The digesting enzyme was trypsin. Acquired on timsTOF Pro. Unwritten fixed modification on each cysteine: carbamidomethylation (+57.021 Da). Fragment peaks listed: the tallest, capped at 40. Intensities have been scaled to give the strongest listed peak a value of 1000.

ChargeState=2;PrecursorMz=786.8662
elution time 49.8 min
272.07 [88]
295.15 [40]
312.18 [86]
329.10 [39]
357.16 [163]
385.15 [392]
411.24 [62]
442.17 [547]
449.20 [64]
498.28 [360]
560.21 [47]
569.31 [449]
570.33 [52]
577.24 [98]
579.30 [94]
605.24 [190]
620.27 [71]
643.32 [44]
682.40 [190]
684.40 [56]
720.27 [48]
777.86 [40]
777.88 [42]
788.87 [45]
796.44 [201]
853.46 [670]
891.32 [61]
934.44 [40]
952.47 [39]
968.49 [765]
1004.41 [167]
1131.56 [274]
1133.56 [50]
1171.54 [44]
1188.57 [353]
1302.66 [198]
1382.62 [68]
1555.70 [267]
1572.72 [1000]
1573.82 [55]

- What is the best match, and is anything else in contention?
  1) [Gln->pyro-Glu]-QCLGYDGNLASVHR (99%)

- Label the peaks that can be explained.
  312.18 y2 | 411.24 y3 | 498.28 y4 | 569.31 y5 | 682.40 y6 | 796.44 y7 | 853.46 y8 | 968.49 y9 | 1131.56 y10 | 1188.57 y11 | 272.07 b2 | 385.15 b3 | 442.17 b4 | 605.24 b5 | 720.27 b6 | 891.32 b8 | 1004.41 b9 | 1171.54 y11-17 | 357.16 a3 | 577.24 a5 | 777.86 parent-18^2 | 1572.72 parent | 449.20 int LGYD

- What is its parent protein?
  C-type lectin domain-containing protein (A0A8C1NVU1, Cyprinus carpio), residues 77 to 90; it is shared, with other genes numbering 3.

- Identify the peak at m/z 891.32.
  The peak at m/z 891.32 comes from b8, that is, the first 8 residues (QCLGYDGN), charge 1+.

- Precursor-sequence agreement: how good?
  The theoretical value, m/z 786.8648, yields a relative error of +1.8 ppm.

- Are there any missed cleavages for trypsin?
  No.